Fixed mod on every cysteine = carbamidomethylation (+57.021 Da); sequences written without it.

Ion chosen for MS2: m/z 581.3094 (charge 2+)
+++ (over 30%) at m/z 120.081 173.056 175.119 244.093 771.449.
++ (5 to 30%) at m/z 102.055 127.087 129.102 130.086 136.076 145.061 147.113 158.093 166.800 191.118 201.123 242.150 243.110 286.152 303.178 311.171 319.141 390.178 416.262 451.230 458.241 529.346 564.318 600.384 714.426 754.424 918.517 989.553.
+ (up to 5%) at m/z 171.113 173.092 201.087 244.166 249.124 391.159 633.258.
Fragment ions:
mz,ion
175.119,y(1)
303.178,y(2)
416.262,y(3)
529.346,y(4)
600.384,y(5)
714.426,y(6)
771.449,y(7)
918.517,y(8)
989.553,y(9)
173.056,b(1)
244.093,b(2)
391.159,b(3)
633.258,b(6)
158.093,y(1)-NH3
286.152,y(2)-NH3
754.424,y(7)-NH3
145.061,a(1)
242.150,int. LQ
243.110,int. GNA
319.141,int. FGN
390.178,int. AFGN
102.055,imm(E)
120.081,imm(F)
Possible peptides: {"[Carbamyl]-EAFGNALLQR": "99%"}
Mods: carbamylation on the N-terminus
Chemical formula: C50H80N16O16
Theoretical neutral mass: 1160.5938 Da
Share of listed intensity explained: 84%
Cleavages seen: 9 of 9
Protein match: GSK3B-interacting protein (GSKIP, Q9P0R6)
Protein positions: 120-129
Taxon: Homo sapiens

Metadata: organism=Homo sapiens. Recorded for this sample: clinical group: histologically normal; time: adult; material: CD4+ T cells; extract: basic reversed-phase peptide fractionation; method: basic reversed-phase fractionation, LTQ Orbitrap Velos; fraction: 10. Peptides were produced with trypsin as the protease. The experiment used HCD for fragmentation.